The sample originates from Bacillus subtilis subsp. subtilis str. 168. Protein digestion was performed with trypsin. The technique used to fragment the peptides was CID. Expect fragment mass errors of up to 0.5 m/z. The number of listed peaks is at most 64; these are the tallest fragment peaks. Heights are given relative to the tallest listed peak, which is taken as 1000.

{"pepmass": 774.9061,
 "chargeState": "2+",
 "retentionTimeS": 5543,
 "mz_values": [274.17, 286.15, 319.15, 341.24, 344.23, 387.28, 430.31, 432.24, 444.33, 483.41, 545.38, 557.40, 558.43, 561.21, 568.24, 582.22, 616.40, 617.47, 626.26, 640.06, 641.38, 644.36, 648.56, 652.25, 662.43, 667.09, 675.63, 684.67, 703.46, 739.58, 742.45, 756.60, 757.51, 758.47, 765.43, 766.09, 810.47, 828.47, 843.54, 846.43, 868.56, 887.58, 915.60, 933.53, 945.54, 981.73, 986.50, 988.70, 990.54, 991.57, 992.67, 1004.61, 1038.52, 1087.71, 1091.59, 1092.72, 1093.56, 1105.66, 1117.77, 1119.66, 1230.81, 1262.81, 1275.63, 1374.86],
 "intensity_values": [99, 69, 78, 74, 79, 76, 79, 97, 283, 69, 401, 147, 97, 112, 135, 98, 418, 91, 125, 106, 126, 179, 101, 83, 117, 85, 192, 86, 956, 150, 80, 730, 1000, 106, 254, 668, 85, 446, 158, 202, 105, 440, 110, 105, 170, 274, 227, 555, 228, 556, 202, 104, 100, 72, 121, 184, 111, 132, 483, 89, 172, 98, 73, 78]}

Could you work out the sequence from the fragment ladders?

Precursor (2+) at m/z 774.9061: neutral mass 1547.798 Da.

y ions read from the C-terminal end; the starting point is water plus a proton (19.018):
y2 274.17: +255.15 = tentatively R + V, order unknown
y3 387.28: +113.11 = L/I
y4 444.33: +57.05 = G
y5 545.38: +101.05 = T
y6 616.40: +71.02 = A
y7 703.46: +87.06 = S
y9 887.58: +184.12 = tentatively A + L/I, or P + S, order unknown
y10 988.70: +101.12 = T
y11 1117.77: +129.07 = E
y12 1230.81: +113.04 = L/I
MH+ - last y ion: 317.99 = a gap, left open

In the b series, reading runs from the N-terminus and begins at a proton (1.007):
b 319.15: +318.14 = a gap, left open
b 432.24: +113.09 = L/I
b 561.21: +128.97 = E
b 662.43: +101.22 = T
b 846.43: +184.00 = tentatively A + L/I, or P + S, order unknown
b 933.53: +87.10 = S
b 1004.61: +71.08 = A
b 1105.66: +101.05 = T
b 1275.63: +169.97 = tentatively A + V, or G + L/I, order unknown
b 1374.86: +99.23 = V
Whole peptide (MH+, less water) minus the last b ion: 155.93 = R

Sequence with mass gaps: (318.14 Da)LET(184.00 Da)SATGLVR. L = Leu or Ile.

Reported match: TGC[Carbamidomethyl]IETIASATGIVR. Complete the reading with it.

318.14 Da is TGC[Carbamidomethyl], whose residues add up to 318.100.
184.00 Da is IA, whose residues add up to 184.121.
Calculated mass 1547.798 Da; observed 1547.798 Da.

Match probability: 0.99
Fragment annotation:
- 274.17: y2 +VR
- 387.28: y3 +I
- 444.33: y4 +G
- 545.38: y5 +T
- 616.40: y6 +A
- 703.46: y7 +S
- 887.58: y9 +IA
- 988.70: y10 +T
- 1117.77: y11 +E
- 1230.81: y12 +I
- 319.15: b3 +TGC[Carbamidomethyl]
- 432.24: b4 +I
- 561.21: b5 +E
- 662.43: b6 +T
- 846.43: b8 +IA
- 933.53: b9 +S
- 1004.61: b10 +A
- 1105.66: b11 +T
- 1275.63: b13 +GI
- 1374.86: b14 +V
- 644.36: b6-H2O
- 828.47: b8-H2O
- 986.50: b10-H2O
- 1087.71: b11-H2O
- 757.51: y8-NH3 or b7-H2O
- 766.09: precursor-H2O++
- 617.47: y6 iso1